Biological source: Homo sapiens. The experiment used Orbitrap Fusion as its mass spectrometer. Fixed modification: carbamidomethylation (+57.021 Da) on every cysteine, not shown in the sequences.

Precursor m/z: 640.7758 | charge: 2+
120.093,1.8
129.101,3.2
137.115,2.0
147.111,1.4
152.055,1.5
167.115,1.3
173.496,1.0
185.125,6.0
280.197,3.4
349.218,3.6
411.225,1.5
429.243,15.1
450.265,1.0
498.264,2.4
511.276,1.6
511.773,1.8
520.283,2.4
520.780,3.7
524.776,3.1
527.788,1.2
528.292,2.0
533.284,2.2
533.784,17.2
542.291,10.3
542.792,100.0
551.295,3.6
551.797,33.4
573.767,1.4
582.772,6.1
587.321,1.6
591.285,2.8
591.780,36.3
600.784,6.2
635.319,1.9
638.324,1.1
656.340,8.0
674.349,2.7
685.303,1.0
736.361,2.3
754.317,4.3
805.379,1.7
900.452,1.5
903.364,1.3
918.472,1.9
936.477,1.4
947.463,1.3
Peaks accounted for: 185.125 = y1 | 429.243 = y3 | 280.197 = b2 | 685.303 = b5 | 167.115 = y1-H2O | 498.264 = y4-H3PO4 | 635.319 = y5-H3PO4 | 736.361 = y6-H3PO4 | 903.364 = y7-H3PO4 | 349.218 = b3-H3PO4 | 450.265 = b4-H3PO4 | 587.321 = b5-H3PO4 | 754.317 = b6-H3PO4 | 591.780 = prec-H3PO4++
Peptide: R(+10.01)LS(+79.97)THS(+79.97)PFR(+10.01)
Conf.: strong, 95%
Modified residues: a heavy SILAC label on R1, phosphorylation on S3, phosphorylation on S6 and a heavy SILAC label on R9 | Monoisotopic mass: 1279.5379 Da | Precursor error: -0.6 ppm | Cleavages seen: 4 of 8 | Protein match: Protein 4.1 (EPB41, P11171) | Precursor neutral mass: 1279.537 Da